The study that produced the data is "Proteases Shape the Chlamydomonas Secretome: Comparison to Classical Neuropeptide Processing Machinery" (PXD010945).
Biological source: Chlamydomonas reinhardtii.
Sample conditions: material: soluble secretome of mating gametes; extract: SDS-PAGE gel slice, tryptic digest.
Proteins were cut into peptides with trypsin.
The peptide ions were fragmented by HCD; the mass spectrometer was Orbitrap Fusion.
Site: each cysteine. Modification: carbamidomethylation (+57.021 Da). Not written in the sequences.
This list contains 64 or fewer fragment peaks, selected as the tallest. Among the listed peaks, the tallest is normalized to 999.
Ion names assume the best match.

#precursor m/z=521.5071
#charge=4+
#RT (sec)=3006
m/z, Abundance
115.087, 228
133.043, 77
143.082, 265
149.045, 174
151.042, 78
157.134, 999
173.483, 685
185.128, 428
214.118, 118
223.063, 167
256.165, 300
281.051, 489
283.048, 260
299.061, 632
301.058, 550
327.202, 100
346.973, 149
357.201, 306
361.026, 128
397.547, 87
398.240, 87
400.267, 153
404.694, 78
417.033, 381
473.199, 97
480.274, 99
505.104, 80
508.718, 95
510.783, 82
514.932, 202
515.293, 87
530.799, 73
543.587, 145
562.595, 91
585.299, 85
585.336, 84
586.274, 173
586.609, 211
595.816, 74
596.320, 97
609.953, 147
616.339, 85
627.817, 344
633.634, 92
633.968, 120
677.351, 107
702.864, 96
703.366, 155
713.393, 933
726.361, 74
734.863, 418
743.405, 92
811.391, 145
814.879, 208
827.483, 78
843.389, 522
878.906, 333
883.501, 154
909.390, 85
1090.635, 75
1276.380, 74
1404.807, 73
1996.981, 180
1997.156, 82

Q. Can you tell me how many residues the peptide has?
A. Residue count: 20.

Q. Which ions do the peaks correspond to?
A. 400.267 -> y3, 515.293 -> y4, 616.339 -> y5, 713.393 -> y6, 357.201 -> y6++, 883.501 -> y8, 510.783 -> y9++, 627.817 -> y11++, 677.351 -> y12++, 734.863 -> y13++, 814.879 -> y14++, 543.587 -> y14+++, 843.389 -> y15++, 562.595 -> y15+++, 878.906 -> y16++, 586.274 -> y16+++, 609.953 -> y17+++, 633.634 -> y18+++, 185.128 -> b2, 256.165 -> b3, 327.202 -> b4, 398.240 -> b5, 595.816 -> y11-CH4SO++, 702.864 -> y13-CH4SO++, 811.391 -> y15-CH4SO++, 157.134 -> a2, 115.087 -> AA-CO internal, 143.082 -> AA internal, 214.118 -> AAA internal, 133.043 -> imm. C(cam), 586.609 -> y16+++ iso1, 596.320 -> y11-CH4SO++ iso1, 633.968 -> y18+++ iso1, 703.366 -> y13-CH4SO++ iso1

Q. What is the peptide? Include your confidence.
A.
- ALAAAGCDVSM[Oxidation]HGLPTDRPK, firm, 99%